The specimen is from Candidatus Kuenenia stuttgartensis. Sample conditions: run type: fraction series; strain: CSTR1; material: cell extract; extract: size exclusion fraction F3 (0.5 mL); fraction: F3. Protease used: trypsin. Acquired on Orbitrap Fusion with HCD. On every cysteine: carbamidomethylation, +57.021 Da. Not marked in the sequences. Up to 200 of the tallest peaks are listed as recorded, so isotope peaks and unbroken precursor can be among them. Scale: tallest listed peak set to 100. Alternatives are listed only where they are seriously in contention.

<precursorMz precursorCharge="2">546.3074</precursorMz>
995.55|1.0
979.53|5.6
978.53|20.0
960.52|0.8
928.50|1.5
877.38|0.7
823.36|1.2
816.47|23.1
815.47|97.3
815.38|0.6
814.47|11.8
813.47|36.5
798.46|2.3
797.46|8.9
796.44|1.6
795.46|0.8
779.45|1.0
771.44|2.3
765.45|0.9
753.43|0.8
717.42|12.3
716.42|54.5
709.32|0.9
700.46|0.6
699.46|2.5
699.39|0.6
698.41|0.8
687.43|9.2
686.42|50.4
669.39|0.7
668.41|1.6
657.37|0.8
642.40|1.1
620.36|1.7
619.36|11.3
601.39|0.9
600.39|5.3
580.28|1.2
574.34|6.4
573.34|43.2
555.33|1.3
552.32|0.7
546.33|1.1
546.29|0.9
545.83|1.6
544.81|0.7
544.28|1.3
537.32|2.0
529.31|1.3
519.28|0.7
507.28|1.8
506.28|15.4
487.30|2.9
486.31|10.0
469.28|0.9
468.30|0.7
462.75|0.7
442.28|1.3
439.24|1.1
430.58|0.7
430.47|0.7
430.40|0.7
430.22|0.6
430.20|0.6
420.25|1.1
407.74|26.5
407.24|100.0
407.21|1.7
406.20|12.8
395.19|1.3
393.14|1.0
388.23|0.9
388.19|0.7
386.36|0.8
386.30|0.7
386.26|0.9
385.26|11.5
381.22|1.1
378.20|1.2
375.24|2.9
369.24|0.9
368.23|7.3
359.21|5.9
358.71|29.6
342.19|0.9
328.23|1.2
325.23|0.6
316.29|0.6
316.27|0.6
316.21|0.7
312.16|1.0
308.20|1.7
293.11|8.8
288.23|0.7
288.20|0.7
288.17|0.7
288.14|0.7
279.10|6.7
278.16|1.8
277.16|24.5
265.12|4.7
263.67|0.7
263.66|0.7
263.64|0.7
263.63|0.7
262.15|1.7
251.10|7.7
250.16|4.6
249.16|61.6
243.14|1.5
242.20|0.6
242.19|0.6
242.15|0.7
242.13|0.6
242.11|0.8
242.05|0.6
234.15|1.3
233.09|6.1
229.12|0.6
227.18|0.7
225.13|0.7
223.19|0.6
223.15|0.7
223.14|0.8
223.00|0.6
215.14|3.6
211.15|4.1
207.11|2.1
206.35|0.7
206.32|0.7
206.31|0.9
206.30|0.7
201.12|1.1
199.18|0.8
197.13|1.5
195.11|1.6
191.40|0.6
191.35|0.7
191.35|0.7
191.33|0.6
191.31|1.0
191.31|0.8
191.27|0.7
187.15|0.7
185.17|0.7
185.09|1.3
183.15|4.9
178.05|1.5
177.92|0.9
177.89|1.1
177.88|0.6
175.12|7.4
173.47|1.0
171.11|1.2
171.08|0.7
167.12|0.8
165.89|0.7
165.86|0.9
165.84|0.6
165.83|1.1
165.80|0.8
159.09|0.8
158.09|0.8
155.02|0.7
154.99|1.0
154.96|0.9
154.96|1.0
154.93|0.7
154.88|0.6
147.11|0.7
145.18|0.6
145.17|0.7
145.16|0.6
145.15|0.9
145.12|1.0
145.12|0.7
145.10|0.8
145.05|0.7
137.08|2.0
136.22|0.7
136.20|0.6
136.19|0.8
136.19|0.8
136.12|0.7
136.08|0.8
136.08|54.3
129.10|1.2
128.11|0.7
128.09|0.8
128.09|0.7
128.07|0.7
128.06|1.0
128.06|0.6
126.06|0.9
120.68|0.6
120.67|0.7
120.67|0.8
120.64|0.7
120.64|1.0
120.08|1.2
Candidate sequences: {"LYELSTPLR": "firm"}
Calculated monoisotopic mass: 1090.6023 Da
Mass error: -1.8 ppm
Matched intensity: 52%
Cleavages seen: 8 of 8
Species: Kuenenia stuttgartiensis
Precursor neutral mass: 1090.600 Da
Residues whose order the peaks leave open: none
Peak labels:
| m/z | ion |
|---|---|
| 815.47 | y7 |
| 249.16 | a2 |
| 136.08 | Y immonium |
| 686.42 | y6 |
| 573.34 | y5 |
| 277.16 | b2 |
| 816.47 | y7 M+1 |
| 978.53 | y8 |
| 406.20 | b3 |
| 385.26 | y3 |
| 486.31 | y4 |
| 687.43 | y6 M+1 |
| 797.46 | y7-H2O |
| 293.11 | internal-YE |
| 175.12 | y1 |
| 368.23 | y3-NH3 |
| 574.34 | y5 M+1 |
| 979.53 | y8 M+1 |
| 183.15 | internal-PL-CO |
| 265.12 | internal-YE-CO |
| 250.16 | a2 M+1 |
| 211.15 | internal-PL |
| 215.14 | internal-EL-CO |
| 798.46 | y7-H2O M+1 |
| 278.16 | b2 M+1 |
| 407.21 | b3 M+1 |
| 668.41 | y6-H2O |
| 243.14 | internal-EL |
| 555.33 | y5-H2O |
| 378.20 | a3 |
| 201.12 | internal-LS |
| 386.26 | y3 M+1 |
| 469.28 | y4-NH3 |
| 369.24 | y3-NH3 M+1 |
| 960.52 | y8-H2O |
| 158.09 | y1-NH3 |
| 519.28 | b4 |
| 468.30 | y4-H2O |
| 288.20 | y2 |
| 225.13 | internal-EL-H2O |
| 388.19 | b3-H2O |
| 669.39 | y6-NH3 |